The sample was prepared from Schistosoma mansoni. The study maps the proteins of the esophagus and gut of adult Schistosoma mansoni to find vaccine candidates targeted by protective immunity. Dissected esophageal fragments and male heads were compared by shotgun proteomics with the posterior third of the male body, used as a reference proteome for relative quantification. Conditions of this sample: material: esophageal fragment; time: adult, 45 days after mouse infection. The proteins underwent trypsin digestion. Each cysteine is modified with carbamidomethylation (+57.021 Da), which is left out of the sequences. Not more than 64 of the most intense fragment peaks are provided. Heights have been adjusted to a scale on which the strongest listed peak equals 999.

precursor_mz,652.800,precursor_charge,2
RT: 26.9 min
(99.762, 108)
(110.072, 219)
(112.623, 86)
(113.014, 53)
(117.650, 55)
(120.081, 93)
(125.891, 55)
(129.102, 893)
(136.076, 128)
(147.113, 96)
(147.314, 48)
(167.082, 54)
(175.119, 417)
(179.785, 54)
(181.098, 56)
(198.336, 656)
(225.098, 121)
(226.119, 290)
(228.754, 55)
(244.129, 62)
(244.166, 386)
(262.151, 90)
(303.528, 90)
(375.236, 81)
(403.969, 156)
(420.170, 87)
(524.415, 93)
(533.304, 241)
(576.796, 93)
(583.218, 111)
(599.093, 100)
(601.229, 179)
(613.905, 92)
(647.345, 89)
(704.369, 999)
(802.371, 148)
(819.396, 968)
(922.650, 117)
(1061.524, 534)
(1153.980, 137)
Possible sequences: {"(-17.03)-QMDKDGNGTLSR": "99%"}
Molecular formula: C51H85N17O21S
Calculated mass: 1303.5827 Da
Intensity explained: 40%
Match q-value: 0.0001
Protein: Putative calmodulin; Similar to 16 kDa calcium-binding protein (G4VR57)
Precursor neutral mass: 1303.585 Da
Residues whose order the peaks leave open: Q1-K4, G8-T9
Ions assigned: 175.119 = y1, 262.151 = y2, 375.236 = y3, 533.304 = y5, 583.218 = b5-H2O, 601.229 = b5, 647.345 = y6, 704.369 = y7, 802.371 = y8-NH3, 819.396 = y8